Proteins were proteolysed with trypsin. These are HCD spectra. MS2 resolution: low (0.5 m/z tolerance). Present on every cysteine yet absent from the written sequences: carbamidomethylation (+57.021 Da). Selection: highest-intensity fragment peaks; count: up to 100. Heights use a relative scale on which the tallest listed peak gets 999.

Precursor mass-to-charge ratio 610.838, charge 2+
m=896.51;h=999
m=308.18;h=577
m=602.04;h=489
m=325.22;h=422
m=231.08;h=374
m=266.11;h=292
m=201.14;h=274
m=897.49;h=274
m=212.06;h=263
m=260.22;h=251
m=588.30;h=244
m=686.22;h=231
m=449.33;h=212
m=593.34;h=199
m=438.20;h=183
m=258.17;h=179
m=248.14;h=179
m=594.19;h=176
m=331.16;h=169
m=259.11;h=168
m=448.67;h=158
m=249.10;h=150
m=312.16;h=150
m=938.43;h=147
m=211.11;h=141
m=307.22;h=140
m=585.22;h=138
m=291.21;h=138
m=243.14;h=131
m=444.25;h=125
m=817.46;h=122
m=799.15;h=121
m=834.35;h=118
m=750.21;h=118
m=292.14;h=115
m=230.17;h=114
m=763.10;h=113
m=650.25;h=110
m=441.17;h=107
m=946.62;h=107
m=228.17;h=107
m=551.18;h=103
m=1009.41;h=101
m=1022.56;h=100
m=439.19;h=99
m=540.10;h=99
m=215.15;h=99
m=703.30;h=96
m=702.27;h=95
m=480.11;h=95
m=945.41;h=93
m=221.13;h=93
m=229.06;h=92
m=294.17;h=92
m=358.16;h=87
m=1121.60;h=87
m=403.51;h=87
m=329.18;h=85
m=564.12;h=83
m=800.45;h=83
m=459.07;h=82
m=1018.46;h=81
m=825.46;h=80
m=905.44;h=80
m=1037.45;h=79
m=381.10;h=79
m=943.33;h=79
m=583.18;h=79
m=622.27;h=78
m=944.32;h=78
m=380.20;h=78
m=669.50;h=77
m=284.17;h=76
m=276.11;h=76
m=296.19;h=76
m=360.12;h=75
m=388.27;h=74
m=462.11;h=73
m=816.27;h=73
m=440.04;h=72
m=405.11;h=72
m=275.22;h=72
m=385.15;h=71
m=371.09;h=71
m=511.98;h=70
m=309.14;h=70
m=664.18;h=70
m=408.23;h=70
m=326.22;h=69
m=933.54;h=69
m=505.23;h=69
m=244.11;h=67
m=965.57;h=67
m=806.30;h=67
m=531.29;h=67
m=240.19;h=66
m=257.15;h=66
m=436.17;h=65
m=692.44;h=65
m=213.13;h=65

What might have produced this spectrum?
{"NPLPITFYQK": "very high"}

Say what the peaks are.
* 275.22 = y2
* 438.20 = y3
* 585.22 = y4
* 686.22 = y5
* 896.51 = y7
* 448.67 = y7^2
* 1009.41 = y8
* 505.23 = y8^2
* 212.06 = b2
* 325.22 = b3
* 946.62 = b8
* 257.15 = y2-H2O
* 307.22 = b3-H2O
* 308.18 = b3-NH3
* 405.11 = b4-NH3
* 602.04 = p-H2O^2
* 897.49 = y7 M+1

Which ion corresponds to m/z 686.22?
The peak at m/z 686.22 is assigned to y5, which represents the last 5 residues (TFYQK), charge 1+.

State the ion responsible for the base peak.
m/z 896.51 represents y7, namely the last 7 residues (PITFYQK), charge 1+.